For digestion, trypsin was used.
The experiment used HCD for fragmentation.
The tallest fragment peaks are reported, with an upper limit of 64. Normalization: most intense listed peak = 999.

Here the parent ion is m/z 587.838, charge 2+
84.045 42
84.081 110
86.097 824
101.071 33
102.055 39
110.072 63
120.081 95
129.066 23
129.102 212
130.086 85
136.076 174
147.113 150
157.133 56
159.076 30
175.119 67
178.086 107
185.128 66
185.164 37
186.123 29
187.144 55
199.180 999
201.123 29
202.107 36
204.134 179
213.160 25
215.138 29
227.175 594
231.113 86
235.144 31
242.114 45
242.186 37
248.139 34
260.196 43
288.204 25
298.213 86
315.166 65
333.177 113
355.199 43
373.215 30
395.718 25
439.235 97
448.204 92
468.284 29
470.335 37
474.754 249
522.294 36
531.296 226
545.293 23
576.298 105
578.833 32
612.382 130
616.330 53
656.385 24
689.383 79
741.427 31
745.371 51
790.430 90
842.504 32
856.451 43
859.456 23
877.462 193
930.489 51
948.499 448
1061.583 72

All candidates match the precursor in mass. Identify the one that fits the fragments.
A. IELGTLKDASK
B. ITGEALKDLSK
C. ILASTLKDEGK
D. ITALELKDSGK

C, sequence ILASTLKDEGK. b and y ions matched to peaks: 3 for A, 4 for B, 17 for C and 5 for D.

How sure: 99%
Fragment ions: 199.180 = a2, 86.097 = immonium L/I, 227.175 = b2, 948.499 = y9, 474.754 = y9^2+, 531.296 = y10^2+, 129.102 = y1-H2O, 877.462 = y8, 204.134 = y2, 147.113 = y1, 333.177 = y3, 84.081 = immonium K-NH3, 576.298 = y5, 439.235 = y8^2+, 448.204 = y4, 790.430 = y7, 298.213 = b3, 130.086 = y1-NH3, 689.383 = y6, 1061.583 = y10, 185.128 = internal-LA, 315.166 = y3-H2O, 157.133 = internal-LA-CO, 187.144 = internal-TL-CO, 930.489 = y9-H2O, 84.045 = immonium E-H2O, 102.055 = immonium E, 242.186 = internal-LK, 522.294 = y10-H2O^2+, 842.504 = b8, 578.833 = p-H2O^2+, 159.076 = internal-AS, 186.123 = y2-H2O, 468.284 = b5-H2O, 215.138 = internal-TL, 395.718 = y7^2+, 859.456 = y8-H2O